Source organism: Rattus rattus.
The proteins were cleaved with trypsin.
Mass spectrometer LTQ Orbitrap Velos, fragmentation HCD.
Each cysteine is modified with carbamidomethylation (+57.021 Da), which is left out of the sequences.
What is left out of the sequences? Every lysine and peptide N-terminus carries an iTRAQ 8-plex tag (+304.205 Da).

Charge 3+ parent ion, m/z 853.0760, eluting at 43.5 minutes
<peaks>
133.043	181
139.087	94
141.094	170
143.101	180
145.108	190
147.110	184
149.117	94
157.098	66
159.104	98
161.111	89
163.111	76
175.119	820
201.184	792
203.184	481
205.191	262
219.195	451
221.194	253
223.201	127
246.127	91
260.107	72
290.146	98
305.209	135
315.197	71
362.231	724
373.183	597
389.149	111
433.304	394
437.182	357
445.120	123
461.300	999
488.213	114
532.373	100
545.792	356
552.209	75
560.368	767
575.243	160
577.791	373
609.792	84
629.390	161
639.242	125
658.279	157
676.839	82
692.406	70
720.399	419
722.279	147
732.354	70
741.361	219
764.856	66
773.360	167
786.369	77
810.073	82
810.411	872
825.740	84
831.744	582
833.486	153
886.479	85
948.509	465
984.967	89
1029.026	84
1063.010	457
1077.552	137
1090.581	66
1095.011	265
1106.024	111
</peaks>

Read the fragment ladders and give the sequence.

Precursor at m/z 853.0760 and 3+, hence neutral mass 2556.206 Da.

Beginning at water plus a proton (19.018), read the y ions from the C-terminus:
y1 175.119: +156.101 = R
y2 290.146: +115.027 = D
y3 437.182: +147.036 = M(+15.99)
y4 552.209: +115.027 = D
y5 639.242: +87.033 = S
Last y ion to whole peptide (MH+): 1917.97 = an open gap

Starting from a proton (1.007), the b series reads from the N-terminus:
b1 362.231: +361.224 = G with the terminal +304.21
b2 461.300: +99.069 = V
b3 560.368: +99.068 = V
b4 720.399: +160.031 = C(+57.02)
b5 833.486: +113.087 = L/I
b6 948.509: +115.023 = D
b7 1077.552: +129.043 = E

Given the precursor mass, the b ion at 1077.552 and the y ion at 639.242 break bonds that are 841.43 apart: an open gap

From these steps alone: GVVCLDE<gap 841.43>SDM(+15.99)DR. Read L as L or I.

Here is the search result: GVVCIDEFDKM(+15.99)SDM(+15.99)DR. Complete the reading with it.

FDK(+304.21)M(+15.99) weighs 841.431, for the gap of 841.43.
Calculated mass 2556.212 Da; observed 2556.206 Da.

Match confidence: secure, 99%
Identified fragments: 133.043 immonium C(cam), 175.119 y(1), 290.146 y(2), 305.209 tag ion, 362.231 b(1), 373.183 y(3)-64, 389.149 internal CID, 433.304 a(2), 437.182 y(3), 461.300 b(2), 488.213 y(4)-64, 532.373 a(3), 552.209 y(4), 560.368 b(3), 575.243 y(5)-64, 577.791 y(7)-64^2+, 609.792 y(7)^2+, 639.242 y(5), 692.406 a(4), 720.399 b(4), 722.279 y(6)-64, 831.744 precursor-64^3+, 833.486 b(5), 886.479 b(10)^2+, 948.509 b(6), 1077.552 b(7)